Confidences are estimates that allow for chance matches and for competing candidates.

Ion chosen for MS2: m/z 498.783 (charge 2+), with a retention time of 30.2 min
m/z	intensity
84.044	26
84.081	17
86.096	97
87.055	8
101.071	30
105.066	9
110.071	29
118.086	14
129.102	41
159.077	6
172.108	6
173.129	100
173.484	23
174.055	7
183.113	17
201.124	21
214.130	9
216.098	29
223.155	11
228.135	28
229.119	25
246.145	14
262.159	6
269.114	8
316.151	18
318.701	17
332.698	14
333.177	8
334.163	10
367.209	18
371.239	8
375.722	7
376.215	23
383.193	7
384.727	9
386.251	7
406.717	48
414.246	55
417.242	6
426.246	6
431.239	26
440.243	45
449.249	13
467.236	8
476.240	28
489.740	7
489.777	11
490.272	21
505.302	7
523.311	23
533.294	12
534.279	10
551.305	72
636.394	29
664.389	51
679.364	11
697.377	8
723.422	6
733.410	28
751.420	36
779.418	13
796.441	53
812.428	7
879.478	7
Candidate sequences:
* SLGRHISQV: 0.99
PTMs: none
Backbone bonds with an ion: 6 of 8
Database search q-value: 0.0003
Species: Homo sapiens
Observed mass: 995.551 Da
Order not shown by the fragments: S1-L2, G3-R4
Labelled peaks: 173.129 [a2]; 86.096 [imm(L/I)]; 551.305 [b5]; 414.246 [b4]; 796.441 [y7]; 664.389 [b6]; 440.243 [b8(2+)]; 751.420 [b7]; 101.071 [imm(Q)]; 110.071 [imm(H)]; 216.098 [internal SQ]; 636.394 [a6]; 733.410 [b7-18]; 228.135 [y2-18]; 431.239 [b8-18(2+)]; 84.044 [imm(Q-17)]; 229.119 [y2-17]; 523.311 [a5]; 376.215 [b7(2+)]; 201.124 [b2]; 490.272 [precursor-17(2+)]; 367.209 [b7-18(2+)]; 316.151 [y3-17]; 183.113 [b2-18]; 332.698 [b6(2+)]; 118.086 [y1]; 246.145 [y2]; 779.418 [y7-17]; 533.294 [b5-18]; 489.777 [precursor-18(2+)]; 534.279 [b5-17]; 214.130 [internal GR]; 333.177 [y3]; 879.478 [b8]; 386.251 [a4]; 723.422 [a7]

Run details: Sample organism: Homo sapiens. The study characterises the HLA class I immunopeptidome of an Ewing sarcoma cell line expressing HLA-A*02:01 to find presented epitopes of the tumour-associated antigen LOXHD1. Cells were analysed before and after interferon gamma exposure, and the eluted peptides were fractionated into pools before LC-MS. Conditions of this sample: run type: fraction series; strain: SK-N-MC expressing HLA-A*02:01; material: cells; health: Ewing sarcoma; treatment: interferon gamma; dose: 100 IU/mL; time: 24 h; extract: HLA class I peptides (bb7.2 immunoprecipitation); fraction: 2. There was no protease digestion in this experiment. Mass spectrometer Orbitrap Fusion, fragmentation HCD.